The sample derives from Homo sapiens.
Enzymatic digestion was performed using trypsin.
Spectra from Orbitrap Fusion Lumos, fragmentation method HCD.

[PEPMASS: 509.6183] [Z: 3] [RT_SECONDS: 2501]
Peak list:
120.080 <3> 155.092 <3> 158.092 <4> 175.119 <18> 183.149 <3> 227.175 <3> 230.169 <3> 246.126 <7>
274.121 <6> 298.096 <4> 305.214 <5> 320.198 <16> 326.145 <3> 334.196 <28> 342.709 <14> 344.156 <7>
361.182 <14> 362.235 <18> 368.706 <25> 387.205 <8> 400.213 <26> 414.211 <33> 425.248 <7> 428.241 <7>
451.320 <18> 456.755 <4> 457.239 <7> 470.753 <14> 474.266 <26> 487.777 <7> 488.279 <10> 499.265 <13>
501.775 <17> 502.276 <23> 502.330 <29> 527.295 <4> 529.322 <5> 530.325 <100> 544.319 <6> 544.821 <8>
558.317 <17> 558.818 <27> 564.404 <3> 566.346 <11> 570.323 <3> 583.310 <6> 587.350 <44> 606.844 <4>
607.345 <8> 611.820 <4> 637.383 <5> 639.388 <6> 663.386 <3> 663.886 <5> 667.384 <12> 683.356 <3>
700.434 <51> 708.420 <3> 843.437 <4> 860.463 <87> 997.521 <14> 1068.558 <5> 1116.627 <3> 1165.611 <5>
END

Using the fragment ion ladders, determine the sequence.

The precursor at m/z 509.6183, charge 3+, has a neutral mass of 1525.833 Da.

y series, C-terminal residue first, counted from water plus a proton (19.018):
y1 175.119: +156.101 = R
y ion 361.182: +186.063 = maybe W, or A + D, or E + G; order not shown
y ion 474.266: +113.084 = L/I
y ion 587.350: +113.084 = L/I
y ion 700.434: +113.084 = L/I
y ion 860.463: +160.029 = C(+57.02)
y ion 997.521: +137.058 = H
y ion 1068.558: +71.037 = A
y ion 1165.611: +97.053 = P
Remaining mass between the last y ion and MH+: 361.23 = G with the terminal +304.21

b series, read from the N-terminus, starting from a proton (1.007):
b1 362.235: +361.228 = G with the terminal +304.21
b3 530.325: +168.090 = maybe A + P; order not shown
b4 667.384: +137.059 = H

Reading, N- to C-terminus: (tmtpro)-GPAHC(cam)LLL{186.063}R (unresolved stretches are given as masses). Mass does not tell L from I, so L stands for either.

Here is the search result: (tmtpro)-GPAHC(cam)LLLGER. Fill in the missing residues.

186.063 Da is GE, whose residues add up to 186.064.
Whole peptide: calculated 1525.836 Da, measured 1525.833.

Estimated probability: 99%
Interpreted peaks: 158.092 (y1-NH3); 175.119 (y1); 227.175 (int(LL)); 246.126 (int(C(cam)L-CO)); 274.121 (int(C(cam)L)); 298.096 (int(HC(cam))); 305.214 (tag ion); 334.196 (b4++); 344.156 (y3-NH3); 361.182 (y3); 362.235 (b1); 387.205 (int(C(cam)LL)); 414.211 (b5++); 457.239 (y4-NH3); 470.753 (b6++); 474.266 (y4); 499.265 (y8++); 502.330 (a3); 527.295 (b7++); 530.325 (b3); 570.323 (y5-NH3); 583.310 (y10++); 587.350 (y5); 639.388 (a4); 667.384 (b4); 700.434 (y6); 843.437 (y7-NH3); 860.463 (y7); 997.521 (y8); 1068.558 (y9); 1165.611 (y10)